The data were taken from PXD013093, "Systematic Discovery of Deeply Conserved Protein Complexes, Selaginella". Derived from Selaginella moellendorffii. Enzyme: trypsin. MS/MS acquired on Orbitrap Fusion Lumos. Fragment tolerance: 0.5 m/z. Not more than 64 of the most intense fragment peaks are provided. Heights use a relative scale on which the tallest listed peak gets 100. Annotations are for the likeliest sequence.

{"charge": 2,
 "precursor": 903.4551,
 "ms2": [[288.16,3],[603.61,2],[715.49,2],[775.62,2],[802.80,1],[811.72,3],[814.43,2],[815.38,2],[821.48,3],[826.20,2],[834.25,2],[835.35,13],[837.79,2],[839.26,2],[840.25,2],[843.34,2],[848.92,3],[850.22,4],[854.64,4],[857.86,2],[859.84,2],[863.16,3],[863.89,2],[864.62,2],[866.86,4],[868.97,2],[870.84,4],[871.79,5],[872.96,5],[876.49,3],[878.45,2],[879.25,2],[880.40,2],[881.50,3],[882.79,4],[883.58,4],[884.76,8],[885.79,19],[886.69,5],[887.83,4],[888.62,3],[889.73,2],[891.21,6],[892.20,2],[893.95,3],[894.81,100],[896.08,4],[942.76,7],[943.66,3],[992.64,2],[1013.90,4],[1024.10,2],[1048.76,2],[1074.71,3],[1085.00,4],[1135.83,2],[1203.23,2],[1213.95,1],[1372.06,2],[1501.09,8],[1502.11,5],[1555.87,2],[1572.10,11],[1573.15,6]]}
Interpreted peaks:
894.81 p-18^2+
835.35 y16^2+
1572.10 y15
1501.09 y14
942.76 y8
1573.15 y15 iso1
1502.11 y14 iso1
1013.90 y9
1085.00 y10
1074.71 b11
603.61 y5
864.62 b9
Interpretation: HPAEGTEAAPLESIEVR, near certain
Mods: none; Theoretical neutral mass: 1804.8955 Da; Mass error: +0.1 ppm; Neutral mass: 1804.896 Da